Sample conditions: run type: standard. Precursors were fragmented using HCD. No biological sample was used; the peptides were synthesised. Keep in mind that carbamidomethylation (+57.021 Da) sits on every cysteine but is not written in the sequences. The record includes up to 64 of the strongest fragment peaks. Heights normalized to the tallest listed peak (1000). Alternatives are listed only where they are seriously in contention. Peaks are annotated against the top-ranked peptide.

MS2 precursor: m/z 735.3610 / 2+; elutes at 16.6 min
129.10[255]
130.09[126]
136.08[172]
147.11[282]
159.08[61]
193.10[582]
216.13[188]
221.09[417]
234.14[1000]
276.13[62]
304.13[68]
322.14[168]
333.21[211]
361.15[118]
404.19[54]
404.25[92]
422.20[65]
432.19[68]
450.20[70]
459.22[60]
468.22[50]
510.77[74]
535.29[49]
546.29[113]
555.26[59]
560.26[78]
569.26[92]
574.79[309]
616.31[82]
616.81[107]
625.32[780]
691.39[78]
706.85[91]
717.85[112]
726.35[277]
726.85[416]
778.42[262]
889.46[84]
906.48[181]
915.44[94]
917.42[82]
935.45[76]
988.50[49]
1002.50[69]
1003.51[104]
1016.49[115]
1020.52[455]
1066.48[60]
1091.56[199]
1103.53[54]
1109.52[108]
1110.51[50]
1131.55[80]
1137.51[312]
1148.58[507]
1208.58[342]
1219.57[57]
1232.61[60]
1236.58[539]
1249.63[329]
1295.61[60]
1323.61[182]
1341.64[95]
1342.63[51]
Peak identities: 129.10 y1-H2O | 130.09 y1-NH3 | 136.08 immonium Y | 147.11 y1 | 159.08 int. TG | 193.10 a2 | 216.13 y2-H2O | 221.09 b2 | 234.14 y2 | 304.13 b3-H2O | 322.14 b3 | 333.21 y3 | 361.15 b4-H2O | 404.25 y4 | 422.20 a5 | 432.19 b5-H2O | 450.20 b5 | 459.22 b9-H2O++ | 468.22 b9++ | 510.77 y9++ | 535.29 y5 | 546.29 y10++ | 560.26 b11-H2O++ | 569.26 b11++ | 574.79 y11++ | 616.31 y12-H2O++ | 616.81 y12-NH3++ | 625.32 y12++ | 691.39 y6 | 706.85 y13++ | 726.35 precursor-H2O++ | 726.85 precursor-NH3++ | 778.42 y7 | 889.46 y8-NH3 | 906.48 y8 | 917.42 b9-H2O | 1003.51 y9-NH3 | 1020.52 y9 | 1066.48 b10 | 1091.56 y10 | 1109.52 a11 | 1131.55 y11-NH3 | 1137.51 b11 | 1148.58 y11 | 1208.58 a12 | 1232.61 y12-NH3 | 1236.58 b12 | 1249.63 y12 | 1295.61 a13 | 1323.61 b13
Top candidate: GYTGANQSRMAVSK, 99%
PTMs: none
Elemental formula: C60H100N20O21S
Intensity explained: 91%
Order not shown by the fragments: none